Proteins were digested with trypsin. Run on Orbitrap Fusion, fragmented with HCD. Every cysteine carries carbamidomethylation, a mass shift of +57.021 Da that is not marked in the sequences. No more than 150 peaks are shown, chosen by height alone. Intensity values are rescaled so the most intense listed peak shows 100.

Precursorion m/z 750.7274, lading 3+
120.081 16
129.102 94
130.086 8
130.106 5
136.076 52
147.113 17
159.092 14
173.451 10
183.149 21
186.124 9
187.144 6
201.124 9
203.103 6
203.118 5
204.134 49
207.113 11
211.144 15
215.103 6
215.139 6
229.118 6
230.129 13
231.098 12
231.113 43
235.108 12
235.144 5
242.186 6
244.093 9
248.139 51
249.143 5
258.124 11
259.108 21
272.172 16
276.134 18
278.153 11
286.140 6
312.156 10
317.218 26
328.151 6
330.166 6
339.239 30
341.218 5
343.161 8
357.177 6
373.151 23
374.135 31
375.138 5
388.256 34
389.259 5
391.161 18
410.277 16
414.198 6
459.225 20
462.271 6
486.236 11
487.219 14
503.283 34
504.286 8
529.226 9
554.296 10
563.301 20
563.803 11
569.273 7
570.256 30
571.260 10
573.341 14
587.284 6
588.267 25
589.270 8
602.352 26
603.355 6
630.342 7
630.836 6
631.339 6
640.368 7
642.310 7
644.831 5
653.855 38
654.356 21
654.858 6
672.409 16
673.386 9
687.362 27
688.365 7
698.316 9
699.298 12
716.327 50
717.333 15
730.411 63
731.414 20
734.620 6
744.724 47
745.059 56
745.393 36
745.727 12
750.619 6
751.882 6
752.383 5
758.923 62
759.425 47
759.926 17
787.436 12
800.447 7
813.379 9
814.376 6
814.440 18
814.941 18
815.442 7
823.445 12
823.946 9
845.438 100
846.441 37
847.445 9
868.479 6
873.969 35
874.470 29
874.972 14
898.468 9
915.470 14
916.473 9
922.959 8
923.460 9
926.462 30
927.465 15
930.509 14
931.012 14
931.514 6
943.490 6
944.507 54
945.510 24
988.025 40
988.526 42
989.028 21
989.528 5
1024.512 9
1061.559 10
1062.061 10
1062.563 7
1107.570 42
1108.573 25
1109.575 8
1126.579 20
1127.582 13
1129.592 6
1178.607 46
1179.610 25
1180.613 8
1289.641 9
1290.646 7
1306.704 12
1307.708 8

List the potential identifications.
QFDLTEPIKAYVDGAVDALGK
Confidence in the match: firm, 99%

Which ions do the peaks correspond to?
  147.11 y1+
  204.13 y2+
  317.22 y3+
  388.26 y4+
  503.28 y5+
  602.35 y6+
  673.39 y7+
  730.41 y8+
  845.44 y9+
  944.51 y10+
  1107.57 y11+
  1178.61 y12+
  1306.70 y13+
  653.86 y13++
  758.92 y15++
  823.45 y16++
  873.97 y17++
  930.51 y18++
  988.03 y19++
  1061.56 y20++
  276.13 b2+
  391.16 b3+
  129.10 y1-H2O+
  130.09 y1-NH3+
  186.12 y2-H2O+
  814.44 y16-H2O++
  258.12 b2-H2O+
  259.11 b2-NH3+
  373.15 b3-H2O+
  374.14 b3-NH3+
  486.24 b4-H2O+
  487.22 b4-NH3+
  587.28 b5-H2O+
  588.27 b5-NH3+
  716.33 b6-H2O+
  813.38 b7-H2O+
  926.46 b8-H2O+
  1126.58 b10-NH3+
  563.30 b10-H2O++
  1289.64 b11-NH3+
  644.83 b11-H2O++
  922.96 b17-H2O++
  248.14 a2+
  744.72 prec-H2O+++
  183.15 PI-CO internal
  187.14 LT-CO internal
  201.12 DL-CO internal
  203.10 TE-CO internal
  207.11 AY-CO internal
  211.14 PI internal
  215.10 VD internal
  215.14 LT internal
  229.12 DL internal
  231.10 TE internal
  235.11 AY internal
  242.19 IK internal
  244.09 DGA internal
  286.14 AVD internal
  312.16 DLT-H2O internal
  328.15 TEP internal
  330.17 DLT internal
  339.24 PIK internal
  343.16 VDGA internal
  357.18 AVDA internal
  410.28 PIKA internal
  462.27 KAYV internal
  573.34 PIKAY internal
  672.41 PIKAYV internal
  120.08 immonium F
  136.08 immonium Y
  130.11 y1-H2O+ iso1
  249.14 a2+ iso1
  375.14 b3-NH3+ iso1
  389.26 y4+ iso1
  504.29 y5+ iso1
  563.80 b10-H2O++ iso1
  589.27 b5-NH3+ iso1
  603.36 y6+ iso1
  654.36 y13++ iso1
  654.86 y13++ iso2
  717.33 b6-H2O+ iso1
  731.41 y8+ iso1
  745.06 prec-H2O+++ iso1
  745.39 prec-H2O+++ iso2
  745.73 prec-H2O+++ iso3
  759.43 y15++ iso1
  759.93 y15++ iso2
  814.38 b7-H2O+ iso1
  814.94 y16-H2O++ iso1
  815.44 y16-H2O++ iso2
  823.95 y16++ iso1
  846.44 y9+ iso1
  847.45 y9+ iso2
  874.47 y17++ iso1
  874.97 y17++ iso2
  923.46 b17-H2O++ iso1
  927.47 b8-H2O+ iso1
  931.01 y18++ iso1
  931.51 y18++ iso2
  945.51 y10+ iso1
  988.53 y19++ iso1
  989.03 y19++ iso2
  989.53 y19++ iso3
  1062.06 y20++ iso1
  1062.56 y20++ iso2
  1108.57 y11+ iso1
  1109.58 y11+ iso2
  1127.58 b10-NH3+ iso1
  1179.61 y12+ iso1
  1180.61 y12+ iso2
  1290.65 b11-NH3+ iso1
  1307.71 y13+ iso1

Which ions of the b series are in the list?
b2 and b3.

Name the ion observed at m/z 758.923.
The annotation at m/z 758.923 is y15++, which stands for the last 15 residues (PIKAYVDGAVDALGK), charge 2+.

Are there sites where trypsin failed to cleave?
Count: 1. Location: after K9.

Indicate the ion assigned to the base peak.
m/z 845.438 is due to y9+, that is, the last 9 residues (DGAVDALGK), charge 1+.